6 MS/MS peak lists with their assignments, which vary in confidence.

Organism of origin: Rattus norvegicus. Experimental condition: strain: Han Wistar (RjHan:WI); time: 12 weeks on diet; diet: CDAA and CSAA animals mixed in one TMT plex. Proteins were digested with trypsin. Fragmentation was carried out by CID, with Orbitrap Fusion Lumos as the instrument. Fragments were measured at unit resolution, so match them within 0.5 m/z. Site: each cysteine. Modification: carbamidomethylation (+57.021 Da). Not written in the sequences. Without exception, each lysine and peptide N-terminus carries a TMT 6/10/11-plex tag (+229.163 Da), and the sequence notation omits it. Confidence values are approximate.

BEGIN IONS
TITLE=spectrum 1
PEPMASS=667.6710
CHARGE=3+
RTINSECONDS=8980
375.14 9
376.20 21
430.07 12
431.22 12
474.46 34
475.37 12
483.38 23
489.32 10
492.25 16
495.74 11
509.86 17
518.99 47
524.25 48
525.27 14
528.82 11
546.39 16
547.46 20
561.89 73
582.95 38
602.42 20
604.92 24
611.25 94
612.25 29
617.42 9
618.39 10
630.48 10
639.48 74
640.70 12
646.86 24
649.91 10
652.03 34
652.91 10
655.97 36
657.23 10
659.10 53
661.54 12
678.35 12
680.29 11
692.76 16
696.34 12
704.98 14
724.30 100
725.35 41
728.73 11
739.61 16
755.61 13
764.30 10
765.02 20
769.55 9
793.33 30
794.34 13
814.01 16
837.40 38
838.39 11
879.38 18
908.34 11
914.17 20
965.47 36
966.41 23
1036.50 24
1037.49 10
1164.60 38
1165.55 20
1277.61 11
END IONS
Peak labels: {"y(8)++": 483.38, "b(2)": 492.25, "b(7)-H2O++ or y(9)-H2O++": 509.86, "y(9)++ or b(7)++": 518.99, "y(4)": 524.25, "y(4) M+1": 525.27, "y(10)++": 547.46, "b(8)++": 582.95, "y(11)++": 604.92, "y(5)": 611.25, "y(5) M+1": 612.25, "b(9)-H2O++": 630.48, "b(9)++": 639.48, "b(3)": 678.35, "b(10)++": 696.34, "y(6)": 724.30, "y(6) M+1": 725.35, "b(11)++": 739.61, "y(13)++": 755.61, "b(4)": 793.33, "b(4) M+1": 794.34, "y(7)": 837.40, "y(7) M+1": 838.39, "b(5)": 908.34, "b(14)++": 914.17, "y(8)": 965.47, "y(8) M+1": 966.41, "y(9) or b(7)": 1036.50, "b(8)": 1164.60, "b(8) M+1": 1165.55, "b(9)": 1277.61}
Plausible peptides:
* VYWDN[Deamidated]GAQIISPHDR (0.95)

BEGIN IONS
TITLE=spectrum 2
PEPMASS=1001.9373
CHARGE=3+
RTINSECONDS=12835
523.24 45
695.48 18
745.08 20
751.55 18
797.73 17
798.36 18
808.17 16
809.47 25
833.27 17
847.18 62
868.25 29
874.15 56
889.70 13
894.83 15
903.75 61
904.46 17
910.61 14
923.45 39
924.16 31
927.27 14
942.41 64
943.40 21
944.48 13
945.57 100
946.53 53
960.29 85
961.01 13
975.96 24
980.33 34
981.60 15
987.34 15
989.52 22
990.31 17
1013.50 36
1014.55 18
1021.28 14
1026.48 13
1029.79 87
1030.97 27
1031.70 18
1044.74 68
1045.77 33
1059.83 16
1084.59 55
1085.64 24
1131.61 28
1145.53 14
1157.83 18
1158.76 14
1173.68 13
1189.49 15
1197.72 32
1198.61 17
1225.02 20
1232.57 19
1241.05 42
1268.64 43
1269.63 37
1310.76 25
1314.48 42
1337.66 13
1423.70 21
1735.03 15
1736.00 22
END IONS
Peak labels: {"b(11)++ or b(5)-H2O": 695.48, "b(12)++": 745.08, "b(13)++": 809.47, "b(14)++": 874.15, "b(15)++": 923.45, "y(13)++": 975.96, "b(16)++": 980.33, "y(5)": 1044.74, "y(5) M+1": 1045.77, "y(16)++": 1145.53, "y(6)": 1157.83, "y(6) M+1": 1158.76, "y(17)++ or b(9)": 1189.49, "y(18)++": 1225.02, "b(20)++": 1314.48, "y(20)++": 1337.66}
Plausible peptides:
* VLLASPELHEAVEEVLPTLKK selected as M+1 (0.99)

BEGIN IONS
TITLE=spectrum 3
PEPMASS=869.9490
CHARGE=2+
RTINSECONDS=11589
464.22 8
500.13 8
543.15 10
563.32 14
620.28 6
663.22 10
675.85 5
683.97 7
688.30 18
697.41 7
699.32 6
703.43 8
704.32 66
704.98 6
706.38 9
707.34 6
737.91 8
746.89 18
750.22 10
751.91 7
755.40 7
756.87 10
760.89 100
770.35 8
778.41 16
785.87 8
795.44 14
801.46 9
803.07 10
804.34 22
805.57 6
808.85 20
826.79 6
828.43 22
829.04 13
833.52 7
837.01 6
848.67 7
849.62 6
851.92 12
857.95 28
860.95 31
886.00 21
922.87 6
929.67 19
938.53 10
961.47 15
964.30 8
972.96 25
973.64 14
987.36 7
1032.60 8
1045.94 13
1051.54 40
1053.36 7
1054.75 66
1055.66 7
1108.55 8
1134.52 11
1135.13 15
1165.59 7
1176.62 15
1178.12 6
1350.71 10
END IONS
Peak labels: {"b(2)": 464.22, "b(3)": 563.32, "b(4)": 620.28, "y(8)": 688.30, "b(5)": 707.34, "b(6)": 778.41, "y(9)": 801.46, "prec-H2O++": 860.95, "b(7)": 938.53, "y(10)": 961.47, "y(11)": 1032.60, "b(8)": 1051.54, "b(9)": 1108.55, "b(10)": 1165.59, "y(13)": 1176.62, "b(12)": 1350.71}
Plausible peptides:
* YAVGSACIGGGQGISL (0.99)

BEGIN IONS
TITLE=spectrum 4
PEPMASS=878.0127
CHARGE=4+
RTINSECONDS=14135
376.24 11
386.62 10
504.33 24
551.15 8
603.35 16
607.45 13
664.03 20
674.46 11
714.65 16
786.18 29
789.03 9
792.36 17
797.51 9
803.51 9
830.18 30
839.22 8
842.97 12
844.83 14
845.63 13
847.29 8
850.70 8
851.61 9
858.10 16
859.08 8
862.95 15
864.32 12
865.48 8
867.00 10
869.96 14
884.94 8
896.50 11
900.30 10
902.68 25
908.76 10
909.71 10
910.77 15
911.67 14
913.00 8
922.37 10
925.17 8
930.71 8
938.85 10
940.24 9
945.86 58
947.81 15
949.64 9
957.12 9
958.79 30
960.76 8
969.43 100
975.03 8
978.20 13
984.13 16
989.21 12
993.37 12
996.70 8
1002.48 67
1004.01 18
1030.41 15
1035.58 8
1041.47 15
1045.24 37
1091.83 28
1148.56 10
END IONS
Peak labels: {"y(1)": 376.24, "y(2)": 504.33, "y(3)": 603.35, "b(10)++": 607.45, "b(11)++": 664.03, "y(4)": 674.46, "b(12)++": 714.65, "y(5)": 803.51, "b(19)+++": 830.18, "b(15)++": 909.71, "y(12)++": 910.77, "b(22)+++ or y(22)-H2O+++": 945.86, "y(13)++": 984.13, "b(24)-H2O+++": 996.70, "b(24)+++ or y(24)-H2O+++": 1002.48, "b(25)+++": 1045.24}
Plausible peptides:
* RTAVDSGIALLTN[Deamidated]FQVTKLFAEAVQK (0.80)
* RTAVDSGIALLTNFQ[Deamidated]VTKLFAEAVQK (0.05)
The fragments leave the site open.

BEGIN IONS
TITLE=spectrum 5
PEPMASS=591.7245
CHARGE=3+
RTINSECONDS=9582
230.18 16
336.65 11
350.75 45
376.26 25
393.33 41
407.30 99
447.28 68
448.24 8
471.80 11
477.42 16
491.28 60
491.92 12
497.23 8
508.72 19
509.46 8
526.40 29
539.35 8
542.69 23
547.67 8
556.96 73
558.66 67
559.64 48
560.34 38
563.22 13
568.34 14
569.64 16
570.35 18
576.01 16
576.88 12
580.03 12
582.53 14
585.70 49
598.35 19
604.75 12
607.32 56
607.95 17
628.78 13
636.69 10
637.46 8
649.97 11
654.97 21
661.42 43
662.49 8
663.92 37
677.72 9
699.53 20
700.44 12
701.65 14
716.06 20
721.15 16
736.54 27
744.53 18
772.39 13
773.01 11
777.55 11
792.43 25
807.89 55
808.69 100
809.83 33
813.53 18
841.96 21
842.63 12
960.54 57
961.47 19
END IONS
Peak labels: {"b(2)++": 350.75, "y(1)": 376.26, "b(3)++": 407.30, "y(2)": 447.28, "y(2) M+1": 448.24, "b(5)++": 491.28, "b(6)-H2O++": 547.67, "b(6)++": 556.96, "y(3)": 560.34, "prec-H2O+++": 585.70, "b(7)-H2O++": 598.35, "b(7)++": 607.32, "b(8)-H2O++": 654.97, "y(4)": 661.42, "y(4) M+1": 662.49, "b(8)++": 663.92, "b(9)++": 699.53, "y(9)++": 716.06, "y(5)": 792.43, "b(3)": 813.53, "y(7)": 960.54, "y(7) M+1": 961.47}
Plausible peptides:
* LKIPAMTIAK (0.99)

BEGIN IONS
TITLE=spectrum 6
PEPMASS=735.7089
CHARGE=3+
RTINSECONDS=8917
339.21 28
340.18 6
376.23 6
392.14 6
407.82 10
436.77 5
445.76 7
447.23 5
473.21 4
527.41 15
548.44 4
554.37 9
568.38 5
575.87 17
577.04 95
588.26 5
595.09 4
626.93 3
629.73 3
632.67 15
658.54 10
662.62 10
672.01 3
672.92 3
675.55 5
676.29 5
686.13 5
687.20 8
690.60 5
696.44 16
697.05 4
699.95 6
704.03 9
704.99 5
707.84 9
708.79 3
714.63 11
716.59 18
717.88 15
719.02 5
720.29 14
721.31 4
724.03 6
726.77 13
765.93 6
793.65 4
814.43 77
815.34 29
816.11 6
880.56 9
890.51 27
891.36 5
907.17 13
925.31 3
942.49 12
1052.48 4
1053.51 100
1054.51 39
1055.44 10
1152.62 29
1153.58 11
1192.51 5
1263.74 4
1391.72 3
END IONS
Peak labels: {"y(7)++": 407.82, "y(4)": 473.21, "b(7)++": 527.41, "b(8)++": 575.87, "y(10)++": 577.04, "y(5)": 588.26, "b(9)++": 632.67, "y(11)++": 658.54, "b(10)++": 696.44, "y(7)": 814.43, "y(7) M+1": 815.34, "b(6)": 890.51, "b(6) M+1": 891.36, "y(8)": 942.49, "b(7)": 1053.51, "b(7) M+1": 1054.51, "y(10)": 1152.62, "y(10) M+1": 1153.58, "b(9)": 1263.74, "b(10)": 1391.72}
Plausible peptides:
* LQCTSAYPLQPEDANLR (0.90)